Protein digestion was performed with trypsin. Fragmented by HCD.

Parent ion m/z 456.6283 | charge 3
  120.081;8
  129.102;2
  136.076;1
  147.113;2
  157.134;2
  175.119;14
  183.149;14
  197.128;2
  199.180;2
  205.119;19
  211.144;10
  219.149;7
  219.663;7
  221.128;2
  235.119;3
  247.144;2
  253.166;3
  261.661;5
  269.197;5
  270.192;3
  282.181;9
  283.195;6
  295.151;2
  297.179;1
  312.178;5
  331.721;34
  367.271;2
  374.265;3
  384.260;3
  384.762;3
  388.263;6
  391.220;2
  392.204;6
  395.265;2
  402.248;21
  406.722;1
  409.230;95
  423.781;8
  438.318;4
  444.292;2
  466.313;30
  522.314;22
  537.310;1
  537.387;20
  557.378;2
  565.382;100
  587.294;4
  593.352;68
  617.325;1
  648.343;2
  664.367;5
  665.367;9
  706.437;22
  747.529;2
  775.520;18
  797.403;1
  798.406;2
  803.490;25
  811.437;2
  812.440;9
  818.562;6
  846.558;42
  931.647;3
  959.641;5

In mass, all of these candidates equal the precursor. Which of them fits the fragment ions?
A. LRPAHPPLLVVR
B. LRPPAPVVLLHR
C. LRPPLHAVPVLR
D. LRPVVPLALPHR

D, which is LRPVVPLALPHR.

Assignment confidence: almost certain, 99%
Labelled peaks: y1+ at 175.119; y2+ at 312.178; y3+ at 409.230; y3++ at 205.119; y4+ at 522.314; y4++ at 261.661; y5+ at 593.352; y5++ at 297.179; y6+ at 706.437; y7+ at 803.490; y7++ at 402.248; b2+ at 270.192; b4+ at 466.313; b5+ at 565.382; b5++ at 283.195; b6++ at 331.721; b7+ at 775.520; b7++ at 388.263; b8+ at 846.558; b8++ at 423.781; b9+ at 959.641; y2-NH3+ at 295.151; y3-H2O+ at 391.220; y3-NH3+ at 392.204; b2-NH3+ at 253.166; a4+ at 438.318; a5+ at 537.387; a7+ at 747.529; a8+ at 818.562; a9+ at 931.647; internal PL-CO at 183.149; internal PV at 197.128; internal PL at 211.144; internal PH at 235.119; internal PLA at 282.181; internal PLAL at 395.265